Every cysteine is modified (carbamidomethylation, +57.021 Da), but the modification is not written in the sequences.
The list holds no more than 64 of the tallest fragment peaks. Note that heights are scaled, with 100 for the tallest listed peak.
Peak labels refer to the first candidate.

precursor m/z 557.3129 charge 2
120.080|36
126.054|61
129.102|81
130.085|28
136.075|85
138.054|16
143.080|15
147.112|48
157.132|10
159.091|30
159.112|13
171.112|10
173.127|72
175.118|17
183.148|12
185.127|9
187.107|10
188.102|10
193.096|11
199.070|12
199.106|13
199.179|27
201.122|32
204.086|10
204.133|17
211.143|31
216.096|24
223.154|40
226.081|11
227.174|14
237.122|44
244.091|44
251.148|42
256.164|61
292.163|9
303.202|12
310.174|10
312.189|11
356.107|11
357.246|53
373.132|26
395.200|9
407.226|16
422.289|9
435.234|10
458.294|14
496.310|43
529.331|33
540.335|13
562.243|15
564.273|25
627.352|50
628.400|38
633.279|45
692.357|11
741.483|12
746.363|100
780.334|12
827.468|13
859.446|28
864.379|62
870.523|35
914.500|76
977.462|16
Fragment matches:
mz,ion
147.112,y1 +K
357.246,y3 +PI
458.294,y4 +T
529.331,y5 +A
628.400,y6 +V
741.483,y7 +I
870.523,y8 +E
244.091,b2 +NE
373.132,b3 +E
129.102,y1-H2O
130.085,y1-NH3
256.164,y5-H2O^2+
226.081,b2-H2O
356.107,b3-NH3
216.096,a2
312.189,internal TPI
Proposed sequence: NEEIVATPIK
Assignment confidence: 99%
Next best: none close
Chemical formula: C49H84N12O17
Calculated mass: 1112.6077 Da
Bonds covered: 7 of 9
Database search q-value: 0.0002
From protein: Zinc-regulated transporter 2 (ZRT2, Q12436)
Protein positions: 182-191
Measured neutral mass: 1112.611 Da
Residues the ladder does not order: N1-E2, P8-I9

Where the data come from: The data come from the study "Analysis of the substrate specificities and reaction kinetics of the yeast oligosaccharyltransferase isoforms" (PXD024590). Biological source: Saccharomyces cerevisiae. Sample conditions: strain: BY4742 derivative; material: purified oligosaccharyltransferase complex; genotype: OST3 complex only (ost6 deletion, OST3 overexpression, OST4-1D4 tag); extract: tryptic peptides, EndoH deglycosylated. The peptides come from proteins digested with trypsin. Spectra were recorded on Q Exactive using HCD fragmentation.